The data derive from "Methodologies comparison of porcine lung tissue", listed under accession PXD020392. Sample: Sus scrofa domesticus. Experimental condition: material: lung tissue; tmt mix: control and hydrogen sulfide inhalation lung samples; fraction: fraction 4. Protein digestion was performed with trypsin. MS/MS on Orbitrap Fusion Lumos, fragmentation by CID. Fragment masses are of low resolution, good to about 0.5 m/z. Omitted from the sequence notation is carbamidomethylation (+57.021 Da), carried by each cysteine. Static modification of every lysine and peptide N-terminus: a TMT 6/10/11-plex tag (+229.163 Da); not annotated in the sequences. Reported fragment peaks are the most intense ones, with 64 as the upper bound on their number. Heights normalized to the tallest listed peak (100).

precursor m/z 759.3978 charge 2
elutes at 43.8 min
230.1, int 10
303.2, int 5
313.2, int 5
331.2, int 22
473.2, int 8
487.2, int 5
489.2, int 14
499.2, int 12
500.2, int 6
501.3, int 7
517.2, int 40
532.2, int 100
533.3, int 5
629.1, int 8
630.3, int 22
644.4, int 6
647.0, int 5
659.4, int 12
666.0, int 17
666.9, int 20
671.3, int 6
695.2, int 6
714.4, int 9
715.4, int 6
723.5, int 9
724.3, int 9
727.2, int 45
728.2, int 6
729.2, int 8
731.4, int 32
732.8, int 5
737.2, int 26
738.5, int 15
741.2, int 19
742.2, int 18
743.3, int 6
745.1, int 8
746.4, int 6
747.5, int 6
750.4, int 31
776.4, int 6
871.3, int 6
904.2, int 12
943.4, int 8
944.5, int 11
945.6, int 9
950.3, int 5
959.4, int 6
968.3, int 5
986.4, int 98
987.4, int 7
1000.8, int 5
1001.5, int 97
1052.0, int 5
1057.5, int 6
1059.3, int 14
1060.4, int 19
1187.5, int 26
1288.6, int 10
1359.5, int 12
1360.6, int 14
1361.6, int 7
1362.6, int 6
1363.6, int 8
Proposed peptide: TWPGTVDAGTAGR (confident)
PTMs: only the fixed ones
Intensity explained: 51%
Bond coverage: 7 of 12
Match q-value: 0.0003
Neutral mass: 1516.781 Da
Peaks accounted for:
b_1	331.2
a_2	489.2
b_2-H2O	499.2
y_11++	501.3
b_2	517.2
y_6	532.2
y_6 M+1	533.3
y_7-NH3	630.3
b_4	671.3
y_8-NH3	729.2
y_8	746.4
precursor-H2O++	750.4
b_6	871.3
b_7	986.4
b_7 M+1	987.4
y_11	1001.5
b_8	1057.5
y_12	1187.5